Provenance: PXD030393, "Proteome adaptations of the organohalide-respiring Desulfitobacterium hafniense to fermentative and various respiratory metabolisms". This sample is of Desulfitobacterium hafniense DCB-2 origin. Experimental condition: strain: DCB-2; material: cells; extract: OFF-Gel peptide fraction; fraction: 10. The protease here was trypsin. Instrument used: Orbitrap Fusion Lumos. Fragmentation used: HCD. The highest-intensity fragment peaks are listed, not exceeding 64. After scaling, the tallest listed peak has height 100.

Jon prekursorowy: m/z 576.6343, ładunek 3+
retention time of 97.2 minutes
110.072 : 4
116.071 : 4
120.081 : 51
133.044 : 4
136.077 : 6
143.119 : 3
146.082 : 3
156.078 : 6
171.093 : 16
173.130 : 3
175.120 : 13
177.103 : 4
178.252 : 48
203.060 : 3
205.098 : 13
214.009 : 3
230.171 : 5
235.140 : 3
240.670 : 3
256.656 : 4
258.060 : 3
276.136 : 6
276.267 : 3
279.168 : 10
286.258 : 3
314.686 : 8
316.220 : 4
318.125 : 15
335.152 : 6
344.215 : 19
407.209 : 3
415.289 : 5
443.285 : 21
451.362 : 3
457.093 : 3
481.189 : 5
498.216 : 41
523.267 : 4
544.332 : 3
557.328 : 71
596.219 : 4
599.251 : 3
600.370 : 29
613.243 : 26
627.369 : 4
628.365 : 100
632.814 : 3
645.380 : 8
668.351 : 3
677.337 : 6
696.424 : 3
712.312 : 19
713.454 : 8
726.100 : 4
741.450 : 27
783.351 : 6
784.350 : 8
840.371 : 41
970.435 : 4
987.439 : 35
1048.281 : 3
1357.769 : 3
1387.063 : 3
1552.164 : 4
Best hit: (tmt)-NVNAIFGAVDYC(cam)R
P(correct): 0.99
Molecular formula: C73[13C]4H119N20[15N]O22S | Calculated monoisotopic mass: 1726.8664 Da | Order not shown by the fragments: none
Interpreted peaks: 120.081 immonium F; 133.044 immonium C(cam); 136.077 immonium Y; 175.120 y1; 177.103 internal FG-28; 205.098 internal FG; 230.171 cleaved tag; 276.136 internal FGA; 316.220 a1; 318.125 y2-17; 335.152 y2; 344.215 b1; 415.289 a2; 443.285 b2; 481.189 y3-17; 498.216 y3; 557.328 b3; 596.219 y4-17; 600.370 a4; 613.243 y4; 628.365 b4; 712.312 y5; 713.454 a5; 741.450 b5; 783.351 y6; 840.371 y7; 987.439 y8